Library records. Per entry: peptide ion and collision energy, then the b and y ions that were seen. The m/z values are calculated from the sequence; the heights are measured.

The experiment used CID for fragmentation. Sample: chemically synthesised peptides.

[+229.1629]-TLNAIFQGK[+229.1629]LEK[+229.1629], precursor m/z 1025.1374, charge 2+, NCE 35
331.218 10 b1
376.276 25 y1
444.302 16 b2
505.318 14 y2
558.345 54 b3
580.874 2 y6^2
618.402 20 y3
629.382 73 b4
654.408 13 y7^2
710.950 8 y8^2
716.440 17 b9^2
742.466 70 b5
746.469 12 y9^2
772.982 9 b10^2
803.490 17 y10^2
837.503 44 b11^2
860.032 28 y11^2
889.534 36 b6
975.660 15 y4
1017.593 5 b7
1032.682 43 y5
1074.615 7 b8
1160.740 30 y6
1307.809 100 y7
1420.893 31 y8
1431.872 18 b9
1491.930 18 y9
1544.956 12 b10
1605.973 20 y10
1673.999 26 b11
1719.057 10 y11

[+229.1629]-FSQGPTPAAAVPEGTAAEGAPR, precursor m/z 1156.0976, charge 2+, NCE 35
343.209 1 y3
377.239 4 b1
400.230 11 y4
464.271 5 b2
529.273 4 y5
592.329 15 b3
600.310 2 y6
648.831 2 y14^2
649.351 11 b4
671.347 3 y7
684.349 2 y15^2
746.403 2 b5
772.395 4 y8
783.400 1 y17^2
829.416 34 y9
831.926 2 y18^2
847.451 23 b6
860.437 1 y19^2
924.466 2 y20^2
944.504 1 b7
958.459 5 y10
967.982 2 y21^2
1015.541 17 b8
1055.512 100 y11
1086.578 22 b9
1157.615 6 b10
1225.617 15 y13
1256.684 73 b11
1296.654 16 y14
1353.736 3 b12
1367.691 5 y15
1464.744 35 y16
1482.779 11 b13
1539.800 1 b14
1565.792 3 y17
1640.848 1 b15
1662.845 14 y18
1711.885 2 b16
1719.866 21 y19
1782.922 4 b17
1847.925 3 y20
1911.965 5 b18
1934.957 9 y21
1968.986 1 b19

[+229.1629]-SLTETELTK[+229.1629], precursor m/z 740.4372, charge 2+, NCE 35
317.202 42 b1
376.276 52 y1
430.286 40 b2
477.323 67 y2
531.334 36 b3
590.407 95 y3
660.377 84 b4
719.450 49 y4
761.424 27 b5
820.498 100 y5
890.467 81 b6
949.540 44 y6
1003.551 49 b7
1050.588 85 y7
1104.599 32 b8
1163.672 31 y8

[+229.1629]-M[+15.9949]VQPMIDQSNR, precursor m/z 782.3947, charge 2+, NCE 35
504.252 100 y4
604.333 33 b3
960.457 50 y8
1060.537 67 b7
1187.584 17 y10